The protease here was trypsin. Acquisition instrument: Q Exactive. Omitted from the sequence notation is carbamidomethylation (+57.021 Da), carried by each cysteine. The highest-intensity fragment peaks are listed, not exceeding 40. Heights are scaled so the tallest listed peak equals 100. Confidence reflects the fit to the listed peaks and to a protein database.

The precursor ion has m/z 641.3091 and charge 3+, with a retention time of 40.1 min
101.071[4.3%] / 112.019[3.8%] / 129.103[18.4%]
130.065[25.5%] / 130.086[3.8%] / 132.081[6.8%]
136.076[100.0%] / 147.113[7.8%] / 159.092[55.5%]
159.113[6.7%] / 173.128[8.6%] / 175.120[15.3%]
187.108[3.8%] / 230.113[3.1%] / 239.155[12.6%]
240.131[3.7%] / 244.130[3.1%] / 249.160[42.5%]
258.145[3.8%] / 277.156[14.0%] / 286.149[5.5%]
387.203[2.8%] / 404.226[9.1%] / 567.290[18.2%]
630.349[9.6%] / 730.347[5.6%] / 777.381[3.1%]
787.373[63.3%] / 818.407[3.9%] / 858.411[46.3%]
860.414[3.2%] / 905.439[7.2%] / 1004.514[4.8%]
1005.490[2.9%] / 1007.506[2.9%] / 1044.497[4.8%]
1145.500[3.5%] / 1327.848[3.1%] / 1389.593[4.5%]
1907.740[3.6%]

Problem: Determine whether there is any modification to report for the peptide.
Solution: Negative.

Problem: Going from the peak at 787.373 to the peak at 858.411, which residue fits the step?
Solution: Observed 71.038, residue mass 71.037, matched to alanine (A).

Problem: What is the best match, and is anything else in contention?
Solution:
  LYEKDQTWAGYYTQR (99%)

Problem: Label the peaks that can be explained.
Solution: 101.071 is immonium Q; 136.076 is immonium Y; 159.092 is immonium W; 175.120 is y1; 230.113 is int. QT; 244.130 is int. KD; 249.160 is a2; 258.145 is int. EK; 277.156 is b2; 286.149 is y2-NH3; 387.203 is y3-NH3; 404.226 is y3; 567.290 is y4; 777.381 is b6; 787.373 is y6; 858.411 is y7; 860.414 is b7-H2O; 1044.497 is y8